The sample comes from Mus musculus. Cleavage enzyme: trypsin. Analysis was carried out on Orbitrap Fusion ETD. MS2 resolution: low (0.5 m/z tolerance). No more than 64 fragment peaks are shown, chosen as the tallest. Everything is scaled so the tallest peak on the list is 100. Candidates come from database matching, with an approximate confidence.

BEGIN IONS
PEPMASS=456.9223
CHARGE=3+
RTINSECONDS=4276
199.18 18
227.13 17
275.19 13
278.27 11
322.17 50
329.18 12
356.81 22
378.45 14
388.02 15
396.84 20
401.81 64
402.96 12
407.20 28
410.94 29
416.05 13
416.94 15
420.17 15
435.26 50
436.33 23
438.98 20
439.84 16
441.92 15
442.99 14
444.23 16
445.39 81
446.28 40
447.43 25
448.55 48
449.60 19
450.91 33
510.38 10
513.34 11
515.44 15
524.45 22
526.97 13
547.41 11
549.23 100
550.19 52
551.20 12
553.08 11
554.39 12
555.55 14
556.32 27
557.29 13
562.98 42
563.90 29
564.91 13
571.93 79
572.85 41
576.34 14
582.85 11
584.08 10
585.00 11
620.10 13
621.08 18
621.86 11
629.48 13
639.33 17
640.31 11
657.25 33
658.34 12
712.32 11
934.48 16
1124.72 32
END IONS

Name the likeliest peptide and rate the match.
{"IISLETYNLFR": 0.99}

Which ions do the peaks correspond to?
{"y4+": 549.23, "y9++": 571.93, "b7-H2O++": 401.81, "y2+": 322.17, "y3+": 435.26, "parent-H2O+++": 450.91, "b6+": 657.25, "b7++": 410.94, "y6++": 407.20, "b5+": 556.32, "b9++": 524.45, "y5++": 356.81, "a2+": 199.18, "b6-H2O+": 639.33, "b2+": 227.13, "b8+": 934.48, "b9-H2O++": 515.44, "y4++": 275.19, "b5+ M+1": 557.29, "b6+ M+1": 658.34, "b6++": 329.18, "y5+": 712.32}

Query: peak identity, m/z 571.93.
You are looking at y9++ at m/z 571.93, which corresponds to the last 9 residues (SLETYNLFR), charge 2+.

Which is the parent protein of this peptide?
Plectin (Plec, Q9QXS1), residues 3801 to 3811.